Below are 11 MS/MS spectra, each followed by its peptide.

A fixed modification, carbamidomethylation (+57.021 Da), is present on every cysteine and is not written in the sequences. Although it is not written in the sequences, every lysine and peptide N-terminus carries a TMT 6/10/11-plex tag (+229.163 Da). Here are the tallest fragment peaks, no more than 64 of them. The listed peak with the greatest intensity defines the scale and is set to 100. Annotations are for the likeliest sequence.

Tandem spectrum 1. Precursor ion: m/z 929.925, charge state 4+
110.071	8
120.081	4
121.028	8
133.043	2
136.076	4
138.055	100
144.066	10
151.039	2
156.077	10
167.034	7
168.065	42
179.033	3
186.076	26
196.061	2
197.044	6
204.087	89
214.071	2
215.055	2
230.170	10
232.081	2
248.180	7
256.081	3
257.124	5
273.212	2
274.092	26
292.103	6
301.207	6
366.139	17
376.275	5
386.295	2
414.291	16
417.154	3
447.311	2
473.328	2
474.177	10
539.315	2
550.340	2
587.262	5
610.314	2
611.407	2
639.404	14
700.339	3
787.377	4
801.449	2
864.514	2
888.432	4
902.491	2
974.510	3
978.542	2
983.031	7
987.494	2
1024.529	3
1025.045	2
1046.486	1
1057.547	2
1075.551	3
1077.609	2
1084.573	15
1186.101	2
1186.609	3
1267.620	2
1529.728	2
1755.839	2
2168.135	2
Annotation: {"imm H": 110.071, "imm C(cam)": 133.043, "HexNAc fragment oxonium": 138.055, "HexNAc fragment oxonium": 144.066, "y1": 156.077, "HexNAc-2H2O oxonium": 168.065, "HexNAc-H2O oxonium": 186.076, "HexNAc oxonium": 204.087, "intact tag": 230.170, "y2": 257.124, "a1": 273.212, "NeuAc-H2O oxonium": 274.092, "NeuAc oxonium": 292.103, "b1": 301.207, "HexHexNAc oxonium": 366.139, "a2": 386.295, "b2": 414.291, "y3": 417.154, "y4": 474.177, "y5": 587.262, "a4": 611.407, "b4": 639.404, "y6": 700.339, "y7": 787.377, "b6": 864.514, "y8": 888.432, "Y0^2": 983.031, "y9": 987.494, "Y1^2": 1084.573, "Y2^2": 1186.101, "Y2^2 M+1": 1186.609, "Y1": 2168.135}
Possible peptides:
#1 ALPQPQN(HexNAc4Hex4NeuAc1)VTSLLGCTH - 0.90

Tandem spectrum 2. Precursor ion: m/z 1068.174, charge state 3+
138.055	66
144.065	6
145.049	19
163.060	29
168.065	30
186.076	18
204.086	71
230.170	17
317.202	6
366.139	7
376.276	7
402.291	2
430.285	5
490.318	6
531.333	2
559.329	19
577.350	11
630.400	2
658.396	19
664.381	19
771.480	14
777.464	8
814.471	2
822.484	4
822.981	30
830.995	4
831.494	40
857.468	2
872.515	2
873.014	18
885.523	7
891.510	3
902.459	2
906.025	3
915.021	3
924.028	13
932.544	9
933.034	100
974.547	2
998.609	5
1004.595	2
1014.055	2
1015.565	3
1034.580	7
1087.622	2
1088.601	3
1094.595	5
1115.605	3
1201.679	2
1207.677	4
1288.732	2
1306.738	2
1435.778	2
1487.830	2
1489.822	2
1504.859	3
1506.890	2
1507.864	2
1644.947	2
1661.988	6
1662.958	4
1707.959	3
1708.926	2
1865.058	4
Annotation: {"HexNAc fragment oxonium": 138.055, "HexNAc fragment oxonium": 144.065, "HexNAc-2H2O oxonium": 168.065, "HexNAc-H2O oxonium": 186.076, "HexNAc oxonium": 204.086, "intact tag": 230.170, "b1": 317.202, "HexHexNAc oxonium": 366.139, "y1": 376.276, "a2": 402.291, "b2": 430.285, "y2": 490.318, "a3": 531.333, "b3": 559.329, "y3": 577.350, "a4": 630.400, "b4": 658.396, "y4": 664.381, "b5": 771.480, "y5": 777.464, "Y0^2": 831.494, "b6": 885.523, "y6": 891.510, "Y1^2": 933.034, "b7": 998.609, "y7": 1004.595, "Y2^2": 1034.580, "Y3^2": 1115.605, "Y0": 1661.988, "Y1": 1865.058}
Possible peptides:
#1 SLEVLN(HexNAc2Hex7)LSSNK - 0.90

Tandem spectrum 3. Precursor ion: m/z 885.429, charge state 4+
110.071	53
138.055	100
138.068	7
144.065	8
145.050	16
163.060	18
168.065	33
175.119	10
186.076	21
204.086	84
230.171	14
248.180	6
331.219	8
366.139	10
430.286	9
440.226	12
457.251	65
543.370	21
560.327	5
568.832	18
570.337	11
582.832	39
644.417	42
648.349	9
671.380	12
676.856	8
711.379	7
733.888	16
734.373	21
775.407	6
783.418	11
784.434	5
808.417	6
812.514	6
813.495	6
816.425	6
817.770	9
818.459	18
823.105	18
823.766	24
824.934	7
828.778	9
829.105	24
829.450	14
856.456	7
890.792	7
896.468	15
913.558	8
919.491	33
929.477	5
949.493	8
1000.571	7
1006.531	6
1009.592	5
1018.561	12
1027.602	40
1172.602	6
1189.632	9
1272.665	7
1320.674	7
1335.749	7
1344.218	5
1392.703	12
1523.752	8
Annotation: {"imm H": 110.071, "HexNAc fragment oxonium": 138.055, "HexNAc fragment oxonium": 144.065, "HexNAc-2H2O oxonium": 168.065, "y1": 175.119, "HexNAc-H2O oxonium": 186.076, "HexNAc oxonium": 204.086, "intact tag": 230.171, "b1": 331.219, "HexHexNAc oxonium": 366.139, "b2": 430.286, "y4-17": 440.226, "y4": 457.251, "b3": 543.370, "y5": 570.337, "b9^2": 582.832, "b4": 644.417, "b10^2": 648.349, "y6": 671.380, "b11^2": 676.856, "b12^2": 733.888, "b13^2": 783.418, "b6": 812.514, "y7": 818.459, "b14-18^2": 824.934, "Y0^3": 828.778, "Y0^3 M+1": 829.105, "Y1^3": 896.468, "b7": 913.558, "y8": 919.491, "b16-17^2": 949.493, "y9-18": 1000.571, "b8-18": 1009.592, "y9": 1018.561, "b8": 1027.602, "y11-17": 1172.602, "y11": 1189.632, "y12": 1320.674, "Y1^2": 1344.218}
Possible peptides:
#1 TVLTPATNHMGN(HexNAc2Hex4)VTFTIPANR - 0.90

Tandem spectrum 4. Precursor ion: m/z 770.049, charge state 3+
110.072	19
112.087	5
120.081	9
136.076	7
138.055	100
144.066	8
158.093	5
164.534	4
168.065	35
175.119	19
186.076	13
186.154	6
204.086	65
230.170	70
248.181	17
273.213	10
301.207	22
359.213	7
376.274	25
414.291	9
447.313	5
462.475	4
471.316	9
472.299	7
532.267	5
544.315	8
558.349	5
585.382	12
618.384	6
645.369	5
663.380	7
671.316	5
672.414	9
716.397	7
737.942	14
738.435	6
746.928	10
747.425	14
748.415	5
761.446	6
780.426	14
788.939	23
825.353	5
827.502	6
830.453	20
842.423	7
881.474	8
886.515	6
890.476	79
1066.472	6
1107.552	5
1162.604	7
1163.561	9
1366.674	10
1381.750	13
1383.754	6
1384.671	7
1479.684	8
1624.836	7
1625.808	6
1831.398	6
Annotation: {"imm R-17": 112.087, "imm F": 120.081, "HexNAc fragment oxonium": 138.055, "HexNAc fragment oxonium": 144.066, "y1-17": 158.093, "HexNAc-2H2O oxonium": 168.065, "y1": 175.119, "HexNAc-H2O oxonium": 186.076, "HexNAc oxonium": 204.086, "intact tag": 230.170, "a1": 273.213, "b1": 301.207, "b2": 414.291, "b3": 471.316, "y5": 544.315, "b4": 618.384, "y6": 645.369, "y7": 716.397, "b5": 747.425, "Y0^2": 788.939, "y8": 830.453, "Y1^2": 890.476, "y11": 1163.561}
Possible peptides:
#1 ALGFEN(HexNAc2Hex2)ATQALGR selected as M+1 - 0.90

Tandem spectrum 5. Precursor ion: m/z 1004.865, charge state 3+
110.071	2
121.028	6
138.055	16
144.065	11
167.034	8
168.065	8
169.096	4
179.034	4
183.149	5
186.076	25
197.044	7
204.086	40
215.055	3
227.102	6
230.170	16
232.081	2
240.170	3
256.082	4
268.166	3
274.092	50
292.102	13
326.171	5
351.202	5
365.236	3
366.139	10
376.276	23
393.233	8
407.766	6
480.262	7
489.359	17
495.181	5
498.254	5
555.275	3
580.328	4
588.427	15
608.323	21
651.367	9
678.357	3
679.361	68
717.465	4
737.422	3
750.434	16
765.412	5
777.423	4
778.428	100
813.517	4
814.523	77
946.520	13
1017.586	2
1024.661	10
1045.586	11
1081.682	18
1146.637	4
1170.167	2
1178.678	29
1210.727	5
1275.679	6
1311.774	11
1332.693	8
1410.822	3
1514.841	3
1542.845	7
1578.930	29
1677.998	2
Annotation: {"HexNAc fragment oxonium": 138.055, "HexNAc fragment oxonium": 144.065, "HexNAc-2H2O oxonium": 168.065, "internal-PA": 169.096, "HexNAc-H2O oxonium": 186.076, "HexNAc oxonium": 204.086, "internal-PE": 227.102, "intact tag": 230.170, "internal-AVP": 268.166, "NeuAc-H2O oxonium": 274.092, "NeuAc oxonium": 292.102, "internal-PEV": 326.171, "a1": 365.236, "HexHexNAc oxonium": 366.139, "y1": 376.276, "b1": 393.233, "y5^2": 407.766, "b2": 480.262, "y2": 489.359, "internal-PAVTE": 498.254, "internal-PAVTEG": 555.275, "a3": 580.328, "y3": 588.427, "b3": 608.323, "a4": 651.367, "b4": 679.361, "y4": 717.465, "a5": 750.434, "b5": 778.428, "y5": 814.523, "b7": 946.520, "a8": 1017.586, "y7": 1024.661, "b8": 1045.586, "y8": 1081.682, "b9": 1146.637, "Y0^2": 1178.678, "y9": 1210.727, "b10": 1275.679, "y10": 1311.774, "b11": 1332.693, "a13": 1514.841, "b13": 1542.845, "y13": 1578.930, "y14": 1677.998}
Possible peptides:
#1 YSQAVPAVTEGPIPEVLK + O-linked sugar of composition HexNAc1Hex1NeuAc1 (+656.228 Da) (site open) - 0.90

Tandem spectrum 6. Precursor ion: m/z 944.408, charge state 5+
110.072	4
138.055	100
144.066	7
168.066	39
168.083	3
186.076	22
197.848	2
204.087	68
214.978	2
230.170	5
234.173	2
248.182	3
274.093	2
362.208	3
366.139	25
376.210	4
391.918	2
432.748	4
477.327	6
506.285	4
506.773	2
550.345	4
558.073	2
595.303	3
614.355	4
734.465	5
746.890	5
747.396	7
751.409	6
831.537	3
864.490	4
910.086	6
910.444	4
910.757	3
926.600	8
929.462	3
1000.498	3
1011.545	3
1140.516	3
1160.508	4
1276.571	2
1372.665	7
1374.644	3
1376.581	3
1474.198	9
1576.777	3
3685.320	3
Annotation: {"imm H": 110.072, "HexNAc fragment oxonium": 138.055, "HexNAc fragment oxonium": 144.066, "HexNAc-2H2O oxonium": 168.066, "HexNAc-H2O oxonium": 186.076, "HexNAc oxonium": 204.087, "intact tag": 230.170, "HexHexNAc oxonium": 366.139, "b4^2": 376.210, "b5^2": 432.748, "b6^2": 506.285, "y4": 595.303, "b3": 614.355, "b4": 751.409, "b5": 864.490, "b6": 1011.545, "y9": 1160.508, "b20-18^2": 1276.571, "Y0^2": 1372.665, "y11": 1376.581, "Y1^2": 1474.198}
Possible peptides:
#1 QQQHLFGSNVTDCSGNFCLFR carrying about 1972 Da of N-glycan of unsettled composition, taking the precursor as the M+2 isotope peak - 0.90

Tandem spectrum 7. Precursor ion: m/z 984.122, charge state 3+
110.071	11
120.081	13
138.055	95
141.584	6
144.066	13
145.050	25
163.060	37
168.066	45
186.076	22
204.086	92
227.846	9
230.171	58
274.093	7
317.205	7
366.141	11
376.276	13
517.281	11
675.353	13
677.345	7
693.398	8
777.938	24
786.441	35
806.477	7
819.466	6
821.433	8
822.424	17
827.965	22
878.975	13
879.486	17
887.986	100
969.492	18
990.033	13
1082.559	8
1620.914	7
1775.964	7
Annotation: {"imm F": 120.081, "HexNAc fragment oxonium": 138.055, "HexNAc fragment oxonium": 144.066, "HexNAc-2H2O oxonium": 168.066, "HexNAc-H2O oxonium": 186.076, "HexNAc oxonium": 204.086, "intact tag": 230.171, "b1": 317.205, "HexHexNAc oxonium": 366.141, "y1": 376.276, "b3": 517.281, "b5": 675.353, "Y0^2": 786.441, "b6": 822.424, "Y1^2": 887.986, "b7": 969.492, "b8": 1082.559}
Possible peptides:
#1 SAEGTFFIN(HexNAc2Hex6)K - 0.90

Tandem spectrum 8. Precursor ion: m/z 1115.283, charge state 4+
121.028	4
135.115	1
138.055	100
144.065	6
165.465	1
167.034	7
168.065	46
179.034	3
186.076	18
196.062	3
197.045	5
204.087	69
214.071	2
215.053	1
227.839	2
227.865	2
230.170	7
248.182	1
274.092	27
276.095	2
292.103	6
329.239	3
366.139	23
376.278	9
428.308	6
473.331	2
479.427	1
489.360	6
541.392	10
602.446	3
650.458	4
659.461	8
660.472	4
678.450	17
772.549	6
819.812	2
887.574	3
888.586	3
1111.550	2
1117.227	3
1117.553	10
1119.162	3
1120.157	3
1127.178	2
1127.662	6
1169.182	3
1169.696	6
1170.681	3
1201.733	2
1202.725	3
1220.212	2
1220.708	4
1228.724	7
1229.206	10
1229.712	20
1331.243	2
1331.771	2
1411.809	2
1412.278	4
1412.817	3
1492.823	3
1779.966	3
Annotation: {"HexNAc fragment oxonium": 138.055, "HexNAc fragment oxonium": 144.065, "HexNAc-2H2O oxonium": 168.065, "HexNAc-H2O oxonium": 186.076, "HexNAc oxonium": 204.087, "intact tag": 230.170, "NeuAc-H2O oxonium": 274.092, "NeuAc oxonium": 292.103, "b1": 329.239, "HexHexNAc oxonium": 366.139, "y1": 376.278, "b2": 428.308, "y2": 489.360, "b3": 541.392, "y3": 602.446, "a4": 650.458, "y4": 659.461, "b4": 678.450, "y5": 772.549, "y6": 887.574, "Y0^2": 1127.178, "y9": 1201.733, "Y1^2": 1228.724}
Possible peptides:
#1 VVLHPN(HexNAc4Hex5NeuAc2)YSQVDIGLIK - 0.90

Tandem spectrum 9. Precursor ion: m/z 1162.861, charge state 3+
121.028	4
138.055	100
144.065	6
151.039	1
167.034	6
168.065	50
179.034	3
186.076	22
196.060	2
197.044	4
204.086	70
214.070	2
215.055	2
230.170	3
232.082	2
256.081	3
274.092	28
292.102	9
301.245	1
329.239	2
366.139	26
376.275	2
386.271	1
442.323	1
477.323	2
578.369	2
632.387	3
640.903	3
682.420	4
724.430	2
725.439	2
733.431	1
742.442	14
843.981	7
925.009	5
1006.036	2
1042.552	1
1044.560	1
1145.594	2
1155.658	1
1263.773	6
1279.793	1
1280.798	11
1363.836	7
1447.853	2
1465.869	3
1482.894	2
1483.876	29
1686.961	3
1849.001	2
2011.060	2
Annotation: {"HexNAc fragment oxonium": 138.055, "HexNAc fragment oxonium": 144.065, "HexNAc-2H2O oxonium": 168.065, "HexNAc-H2O oxonium": 186.076, "HexNAc oxonium": 204.086, "intact tag": 230.170, "NeuAc-H2O oxonium": 274.092, "NeuAc oxonium": 292.102, "a1": 301.245, "b1": 329.239, "HexHexNAc oxonium": 366.139, "y1": 376.275, "b2": 442.323, "y2": 477.323, "y3": 578.369, "Y0^2": 640.903, "y4": 725.439, "Y1^2": 742.442, "Y2^2": 843.981, "Y3^2": 925.009, "Y4^2": 1006.036, "Y0": 1280.798, "Y1": 1483.876, "Y2": 1686.961, "Y3": 1849.001, "Y4": 2011.060}
Possible peptides:
#1 VLN(HexNAc4Hex5NeuAc2)FTTK selected as M+1 - 0.90

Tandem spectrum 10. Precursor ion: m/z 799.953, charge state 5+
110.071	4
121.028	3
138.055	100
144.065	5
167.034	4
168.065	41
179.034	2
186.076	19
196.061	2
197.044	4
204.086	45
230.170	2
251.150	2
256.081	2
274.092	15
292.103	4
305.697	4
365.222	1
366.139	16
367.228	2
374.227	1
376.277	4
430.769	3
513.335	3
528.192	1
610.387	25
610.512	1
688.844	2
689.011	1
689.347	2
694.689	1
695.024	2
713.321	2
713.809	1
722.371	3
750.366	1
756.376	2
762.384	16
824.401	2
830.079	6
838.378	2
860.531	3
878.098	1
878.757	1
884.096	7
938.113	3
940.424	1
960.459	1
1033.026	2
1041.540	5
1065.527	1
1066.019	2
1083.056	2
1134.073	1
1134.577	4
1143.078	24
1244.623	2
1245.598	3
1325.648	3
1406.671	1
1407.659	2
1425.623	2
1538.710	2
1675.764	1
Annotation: {"imm H": 110.071, "HexNAc fragment oxonium": 138.055, "HexNAc fragment oxonium": 144.065, "HexNAc-2H2O oxonium": 168.065, "HexNAc-H2O oxonium": 186.076, "HexNAc oxonium": 204.086, "intact tag": 230.170, "internal-LH": 251.150, "NeuAc-H2O oxonium": 274.092, "NeuAc oxonium": 292.103, "y3^2": 305.697, "HexHexNAc oxonium": 366.139, "b1": 367.228, "y4^2": 374.227, "y1": 376.277, "y5^2": 430.769, "y2": 513.335, "Hex2HexNAc oxonium": 528.192, "y3": 610.387, "Y0^3": 694.689, "Y0^3 M+1": 695.024, "Y1^3": 762.384, "Y2^3": 830.079, "y5": 860.531, "Y3^3": 884.096, "Y4^3": 938.113, "Y0^2": 1041.540, "Y1^2": 1143.078, "Y2^2": 1244.623, "Y3^2": 1325.648, "Y4^2": 1406.671}
Possible peptides:
#1 HSHNNNSSDLHPHK with an N-glycan of composition HexNAc4Hex5NeuAc1 (+1913.677 Da); the site is not settled - 0.90

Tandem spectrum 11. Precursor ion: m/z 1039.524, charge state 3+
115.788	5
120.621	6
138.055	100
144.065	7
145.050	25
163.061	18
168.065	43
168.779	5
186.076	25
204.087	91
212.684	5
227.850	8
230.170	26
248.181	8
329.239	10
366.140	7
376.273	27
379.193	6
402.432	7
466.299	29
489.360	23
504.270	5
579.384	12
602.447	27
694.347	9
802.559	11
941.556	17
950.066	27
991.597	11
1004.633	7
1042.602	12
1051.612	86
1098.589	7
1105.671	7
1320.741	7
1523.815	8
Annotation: {"HexNAc fragment oxonium": 138.055, "HexNAc fragment oxonium": 144.065, "HexNAc-2H2O oxonium": 168.065, "HexNAc-H2O oxonium": 186.076, "HexNAc oxonium": 204.087, "intact tag": 230.170, "b1": 329.239, "HexHexNAc oxonium": 366.140, "y1": 376.273, "b2": 466.299, "y2": 489.360, "b3": 579.384, "y3": 602.447, "y5": 802.559, "Y0^2": 950.066, "y7": 1004.633, "Y1^2": 1051.612, "y8": 1105.671, "y10": 1320.741}
Possible peptides:
#1 VHIN(HexNAc2Hex5)TTSDSILLK selected as M+1 - 0.90

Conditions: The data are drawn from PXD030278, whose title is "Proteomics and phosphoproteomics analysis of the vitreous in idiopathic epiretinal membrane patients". Sample organism: Homo sapiens. Vitreous lysed with protease and phosphatase inhibitors, acetone-precipitated, trypsin-digested, TMT-labelled, high-pH RP fractionated into 9 fractions, IMAC phosphopeptide enrichment; nanoLC-MS/MS on Orbitrap Exploris 480 with FAIMS, DDA HCD. The sample: material: vitreous humor. Proteins were subjected to digestion with trypsin. Spectra from Orbitrap Exploris 480, fragmentation method HCD.